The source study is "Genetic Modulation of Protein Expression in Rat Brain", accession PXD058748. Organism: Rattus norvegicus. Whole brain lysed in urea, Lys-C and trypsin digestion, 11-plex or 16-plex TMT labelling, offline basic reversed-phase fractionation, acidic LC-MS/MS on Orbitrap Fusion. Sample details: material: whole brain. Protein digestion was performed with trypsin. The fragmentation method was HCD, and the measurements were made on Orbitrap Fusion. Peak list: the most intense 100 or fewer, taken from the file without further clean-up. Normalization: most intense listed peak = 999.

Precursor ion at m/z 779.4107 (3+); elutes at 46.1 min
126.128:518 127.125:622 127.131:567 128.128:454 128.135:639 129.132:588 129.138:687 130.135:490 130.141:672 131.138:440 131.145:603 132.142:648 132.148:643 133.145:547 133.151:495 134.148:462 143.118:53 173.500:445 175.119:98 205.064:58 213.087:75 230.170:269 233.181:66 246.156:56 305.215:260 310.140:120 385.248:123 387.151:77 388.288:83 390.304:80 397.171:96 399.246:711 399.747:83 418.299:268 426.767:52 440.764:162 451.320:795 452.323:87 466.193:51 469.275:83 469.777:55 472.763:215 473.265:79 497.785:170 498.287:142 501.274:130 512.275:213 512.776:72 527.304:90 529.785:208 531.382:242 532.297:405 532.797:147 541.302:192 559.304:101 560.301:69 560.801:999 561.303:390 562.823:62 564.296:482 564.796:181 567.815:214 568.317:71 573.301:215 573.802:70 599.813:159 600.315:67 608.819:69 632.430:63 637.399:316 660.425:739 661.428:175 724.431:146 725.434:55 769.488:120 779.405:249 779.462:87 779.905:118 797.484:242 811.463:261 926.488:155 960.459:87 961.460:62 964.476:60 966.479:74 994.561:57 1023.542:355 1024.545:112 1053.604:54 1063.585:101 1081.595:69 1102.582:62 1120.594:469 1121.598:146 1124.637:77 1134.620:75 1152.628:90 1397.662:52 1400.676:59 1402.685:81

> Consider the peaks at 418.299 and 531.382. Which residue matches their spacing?
The gap amounts to 113.083; the matching residue is leucine or isoleucine (L/I) at residue mass 113.084.

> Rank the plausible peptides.
[TMTpro]-LLEHM[Oxidation]GGSAPPDSSWK[TMTpro]
Chance of being right: 99%

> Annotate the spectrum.
reporter ion: 126.128
reporter ion: 127.125
reporter ion: 127.131
reporter ion: 128.128
reporter ion: 128.135
reporter ion: 129.132
reporter ion: 129.138
reporter ion: 130.135
reporter ion: 130.141
reporter ion: 131.138
reporter ion: 131.145
reporter ion: 132.142
reporter ion: 132.148
reporter ion: 133.145
reporter ion: 133.151
reporter ion: 134.148
internal M[Oxidation]G: 205.064
internal PD: 213.087
whole tag: 305.215
internal PPD: 310.140
internal PDSS: 387.151
a1: 390.304
internal PPDS: 397.171
b4(2+): 399.246
b4(2+)+i: 399.747
b1: 418.299
y1: 451.320
y1+i: 452.323
b5(2+): 472.763
b5(2+)+i: 473.265
b6(2+): 501.274
y6(2+): 512.275
y6(2+)+i: 512.776
b7(2+): 529.785
b2: 531.382
y7(2+): 560.801
y7(2+)+i: 561.303
b8-H2O(2+): 564.296
b8-H2O(2+)+i: 564.796
b8(2+): 573.301
b8(2+)+i: 573.802
b9-H2O(2+): 599.813
b9-H2O(2+)+i: 600.315
b9(2+): 608.819
a3: 632.430
y2: 637.399
b3: 660.425
b3+i: 661.428
y3: 724.431
y3+i: 725.434
a4: 769.488
b4: 797.484
y4: 811.463
y5: 926.488
b7-CH4SO: 994.561
y6: 1023.542
y6+i: 1024.545
b8-CH4SO: 1081.595
y7-H2O: 1102.582
y7: 1120.594
y7+i: 1121.598
b9-CH4SO: 1152.628

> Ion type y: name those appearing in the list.
y1, y2, y3, y4, y5, y6 and y7.

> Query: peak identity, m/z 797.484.
You are looking at b4 at m/z 797.484, which corresponds to the first 4 residues (LLEH), charge 1+.

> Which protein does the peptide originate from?
Glutamate carboxypeptidase 2 (Folh1, P70627), residues 307 to 322.

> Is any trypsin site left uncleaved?
It has none.